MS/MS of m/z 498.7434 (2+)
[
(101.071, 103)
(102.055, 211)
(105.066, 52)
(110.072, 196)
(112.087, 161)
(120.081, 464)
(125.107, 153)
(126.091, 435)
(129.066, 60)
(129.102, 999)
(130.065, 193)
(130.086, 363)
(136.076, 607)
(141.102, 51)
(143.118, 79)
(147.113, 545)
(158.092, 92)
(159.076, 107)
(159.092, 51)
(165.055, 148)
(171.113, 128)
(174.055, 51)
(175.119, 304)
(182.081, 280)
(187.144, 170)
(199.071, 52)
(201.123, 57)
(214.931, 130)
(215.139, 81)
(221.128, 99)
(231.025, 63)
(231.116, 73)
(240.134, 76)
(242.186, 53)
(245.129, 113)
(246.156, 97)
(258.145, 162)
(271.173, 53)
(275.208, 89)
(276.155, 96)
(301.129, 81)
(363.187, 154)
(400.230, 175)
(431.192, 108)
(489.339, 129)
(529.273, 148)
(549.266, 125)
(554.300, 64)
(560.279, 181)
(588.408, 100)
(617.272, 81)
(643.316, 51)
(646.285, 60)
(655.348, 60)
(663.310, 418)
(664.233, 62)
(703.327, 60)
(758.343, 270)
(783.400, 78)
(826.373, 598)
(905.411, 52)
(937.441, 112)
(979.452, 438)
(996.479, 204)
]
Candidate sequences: {"[+42.0106]-KYNWSEK": "90%"}
Mods: acetylation on the N-terminus | Monoisotopic mass: 995.4712 Da | Precursor mass error: +1.0 ppm | Matched intensity: 45%
Peak identities: 147.11 -> y1, 276.16 -> y2, 363.19 -> y3, 549.27 -> y4, 663.31 -> y5, 826.37 -> y6, 171.11 -> b1, 129.10 -> y1-H2O, 130.09 -> y1-NH3, 258.15 -> y2-H2O, 646.29 -> y5-NH3, 431.19 -> b3-NH3, 617.27 -> b4-NH3, 143.12 -> a1, 996.48 -> parent, 102.06 -> imm. E, 136.08 -> imm. Y, 159.09 -> imm. W

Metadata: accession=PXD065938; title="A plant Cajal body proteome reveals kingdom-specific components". Sample species: Nicotiana benthamiana. The sample: material: leaf; extract: streptavidin-enriched biotinylated proteins; treatment: biotin labelling; method: Q Exactive HF, top7; pooled peak list. Digestion protease: trypsin. Charge deconvolution was applied to those fragments whose charge was readable.